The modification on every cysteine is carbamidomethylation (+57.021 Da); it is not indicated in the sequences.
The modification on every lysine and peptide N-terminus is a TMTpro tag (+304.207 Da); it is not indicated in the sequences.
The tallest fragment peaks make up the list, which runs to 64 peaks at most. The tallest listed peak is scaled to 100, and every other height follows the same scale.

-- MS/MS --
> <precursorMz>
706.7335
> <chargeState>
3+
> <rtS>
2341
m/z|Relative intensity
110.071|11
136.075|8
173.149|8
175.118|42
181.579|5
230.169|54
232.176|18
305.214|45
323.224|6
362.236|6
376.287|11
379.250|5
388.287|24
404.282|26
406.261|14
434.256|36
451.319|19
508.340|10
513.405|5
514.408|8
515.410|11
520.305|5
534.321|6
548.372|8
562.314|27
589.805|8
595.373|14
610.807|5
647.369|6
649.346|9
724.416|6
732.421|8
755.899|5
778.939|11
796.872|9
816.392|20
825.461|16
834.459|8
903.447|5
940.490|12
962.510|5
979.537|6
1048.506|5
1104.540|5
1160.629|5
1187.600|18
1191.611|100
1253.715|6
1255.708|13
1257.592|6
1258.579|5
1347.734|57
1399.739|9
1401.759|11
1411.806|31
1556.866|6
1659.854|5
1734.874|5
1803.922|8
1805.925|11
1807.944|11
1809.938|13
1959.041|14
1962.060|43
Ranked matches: {"EQPSKDTESGK": "near certain, 99%"}
Elemental formula: C72[13C]21H155N17[15N]6O31
Mass error: +0.0 ppm
Backbone bonds with an ion: 8 of 10
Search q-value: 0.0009
Taxon: Mus musculus
Precursor neutral mass: 2117.179 Da
Order not fixed by the main ion series: P3-K5
Assignments:
mz,ion
451.319,y1
508.340,y2
595.373,y3
724.416,y4
825.461,y5
940.490,y6
1556.866,y9
778.939,y9++
434.256,b1
562.314,b2
647.369,b6++
834.459,y10-NH3++
406.261,a1
534.321,a2
305.214,tag ion

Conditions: Taxon: Mus musculus. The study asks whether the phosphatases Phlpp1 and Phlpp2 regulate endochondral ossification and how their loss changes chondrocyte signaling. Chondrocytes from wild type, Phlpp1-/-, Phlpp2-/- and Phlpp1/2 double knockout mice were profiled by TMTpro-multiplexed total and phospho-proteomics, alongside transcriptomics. Protein cleavage by trypsin. MS instrument: Orbitrap Fusion Lumos.